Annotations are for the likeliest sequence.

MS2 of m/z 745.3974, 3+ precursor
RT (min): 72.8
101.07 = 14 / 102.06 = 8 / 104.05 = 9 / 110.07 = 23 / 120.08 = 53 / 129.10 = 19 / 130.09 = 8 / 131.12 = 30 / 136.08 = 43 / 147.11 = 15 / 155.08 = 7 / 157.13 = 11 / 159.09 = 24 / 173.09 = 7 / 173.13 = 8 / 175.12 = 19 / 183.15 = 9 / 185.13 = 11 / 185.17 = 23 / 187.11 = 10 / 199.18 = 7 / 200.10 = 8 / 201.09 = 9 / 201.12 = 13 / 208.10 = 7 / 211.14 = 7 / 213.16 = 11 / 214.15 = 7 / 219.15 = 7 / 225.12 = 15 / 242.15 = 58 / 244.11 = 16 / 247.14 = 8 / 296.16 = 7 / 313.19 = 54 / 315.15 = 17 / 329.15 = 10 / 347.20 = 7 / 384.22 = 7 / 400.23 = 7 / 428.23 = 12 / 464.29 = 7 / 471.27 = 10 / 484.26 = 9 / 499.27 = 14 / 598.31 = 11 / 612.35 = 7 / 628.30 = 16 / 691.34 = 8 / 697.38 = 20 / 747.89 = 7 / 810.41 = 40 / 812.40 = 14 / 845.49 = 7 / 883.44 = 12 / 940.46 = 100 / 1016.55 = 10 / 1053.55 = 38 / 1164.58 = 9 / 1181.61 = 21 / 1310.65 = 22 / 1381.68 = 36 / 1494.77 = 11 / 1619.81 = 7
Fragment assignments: 101.07: immonium Q, 102.06: immonium E, 110.07: immonium H, 155.08: int. AT-H2O, 157.13: int. AL-CO, 159.09: immonium W, 173.09: int. AT, 175.12: y1, 185.13: int. AL, 200.10: int. QA, 201.09: int. AE, 214.15: a2, 225.12: b2-NH3, 242.15: b2, 244.11: int. GW, 296.16: b3-NH3, 313.19: b3, 315.15: int. AGW, 329.15: int. AEQ, 347.20: y3, 384.22: int. QALA, 428.23: int. LAGW, 484.26: y4, 598.31: y5, 691.34: y13++, 697.38: y6, 747.89: y14++, 812.40: y7, 883.44: y8, 940.46: y9, 1053.55: y10, 1164.58: y11-NH3, 1181.61: y11, 1310.65: y12, 1381.68: y13, 1494.77: y14
Top candidate: IQALAGWIAEQIGADVNHATR
ID confidence: 0.99
Modifications: none | Calculated mass: 2233.1604 Da | Matched intensity: 62% | Neutral mass: 2233.170 Da

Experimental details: Digestion: trypsin. The data were collected using HCD fragmentation.